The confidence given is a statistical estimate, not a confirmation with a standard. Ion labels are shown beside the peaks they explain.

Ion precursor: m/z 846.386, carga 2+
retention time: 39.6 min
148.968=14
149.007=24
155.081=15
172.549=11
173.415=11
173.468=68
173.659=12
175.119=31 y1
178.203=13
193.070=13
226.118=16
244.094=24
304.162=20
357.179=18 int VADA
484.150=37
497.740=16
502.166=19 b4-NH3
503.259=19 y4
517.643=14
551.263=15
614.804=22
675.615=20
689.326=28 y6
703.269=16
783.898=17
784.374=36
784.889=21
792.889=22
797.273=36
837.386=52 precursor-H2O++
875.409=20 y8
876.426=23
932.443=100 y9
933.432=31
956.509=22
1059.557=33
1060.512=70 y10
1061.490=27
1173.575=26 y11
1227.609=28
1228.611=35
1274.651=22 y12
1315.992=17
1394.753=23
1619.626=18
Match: QC(+58.01)QTLQGSVADAEQR [very high]
Matched intensity: 34%; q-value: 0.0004; Neutral mass: 1690.757 Da; Order not shown by the fragments: Q1-Q3, S8-V9, A10-D11, A12-Q14

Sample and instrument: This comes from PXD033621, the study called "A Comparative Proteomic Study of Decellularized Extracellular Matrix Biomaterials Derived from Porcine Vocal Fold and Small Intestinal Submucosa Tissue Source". The sample was taken from Sus scrofa. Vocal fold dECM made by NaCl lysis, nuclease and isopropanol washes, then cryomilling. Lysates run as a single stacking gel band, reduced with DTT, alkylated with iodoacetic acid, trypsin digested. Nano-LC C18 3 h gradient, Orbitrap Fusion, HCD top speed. Protease for the digest: trypsin. Instrument = Orbitrap Fusion.